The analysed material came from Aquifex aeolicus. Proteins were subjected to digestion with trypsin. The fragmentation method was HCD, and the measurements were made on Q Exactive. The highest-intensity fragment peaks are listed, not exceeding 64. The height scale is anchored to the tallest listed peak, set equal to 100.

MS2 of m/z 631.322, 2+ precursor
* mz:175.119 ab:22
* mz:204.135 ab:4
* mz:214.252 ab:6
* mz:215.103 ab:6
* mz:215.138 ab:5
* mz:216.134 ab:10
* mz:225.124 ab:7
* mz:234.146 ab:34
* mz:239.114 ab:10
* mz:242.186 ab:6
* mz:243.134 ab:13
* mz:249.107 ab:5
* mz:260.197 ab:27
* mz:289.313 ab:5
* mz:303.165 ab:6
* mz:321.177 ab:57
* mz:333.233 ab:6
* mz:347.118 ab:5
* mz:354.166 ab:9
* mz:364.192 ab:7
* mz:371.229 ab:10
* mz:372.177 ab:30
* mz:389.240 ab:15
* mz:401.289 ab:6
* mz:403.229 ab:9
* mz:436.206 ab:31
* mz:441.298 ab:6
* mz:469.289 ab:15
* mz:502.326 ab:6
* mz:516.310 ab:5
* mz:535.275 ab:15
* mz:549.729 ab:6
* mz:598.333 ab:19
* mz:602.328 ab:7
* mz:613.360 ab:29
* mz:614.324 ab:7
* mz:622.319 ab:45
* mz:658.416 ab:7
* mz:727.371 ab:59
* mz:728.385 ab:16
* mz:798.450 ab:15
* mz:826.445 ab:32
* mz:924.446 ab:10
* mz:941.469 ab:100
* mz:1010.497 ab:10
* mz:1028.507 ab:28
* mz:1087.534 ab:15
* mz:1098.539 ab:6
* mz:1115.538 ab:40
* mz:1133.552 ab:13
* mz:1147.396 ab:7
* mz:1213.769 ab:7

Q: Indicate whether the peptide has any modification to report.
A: None.

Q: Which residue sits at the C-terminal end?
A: Lysine, K.

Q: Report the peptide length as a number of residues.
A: The peptide is 12 residues long.

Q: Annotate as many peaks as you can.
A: 234.15 -> y(2) | 321.18 -> y(3) | 436.21 -> y(4) | 535.28 -> y(5) | 469.29 -> b(5) | 598.33 -> b(6) | 727.37 -> b(7) | 364.19 -> b(7)(2+) | 826.45 -> b(8) | 941.47 -> b(9) | 1028.51 -> b(10) | 1115.54 -> b(11) | 216.13 -> y(2)-18 | 303.17 -> y(3)-18 | 1087.53 -> y(11)-18 | 924.45 -> b(9)-17 | 1010.50 -> b(10)-18 | 441.30 -> a(5) | 798.45 -> a(8) | 622.32 -> precursor-18(2+) | 215.10 -> internal VD

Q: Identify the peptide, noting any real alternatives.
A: RGGVVEEVDSSK (very strong, 99%)

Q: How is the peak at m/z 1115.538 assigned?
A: You are looking at b(11) at m/z 1115.538, which corresponds to the first 11 residues (RGGVVEEVDSS), charge 1+.

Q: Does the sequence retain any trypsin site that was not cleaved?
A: Missed cleavage count: 1; located after R1.

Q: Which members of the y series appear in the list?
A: y2, y3, y4 and y5.

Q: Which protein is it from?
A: DNA-directed RNA polymerase subunit beta (rpoB, O67762), residues 801 to 812.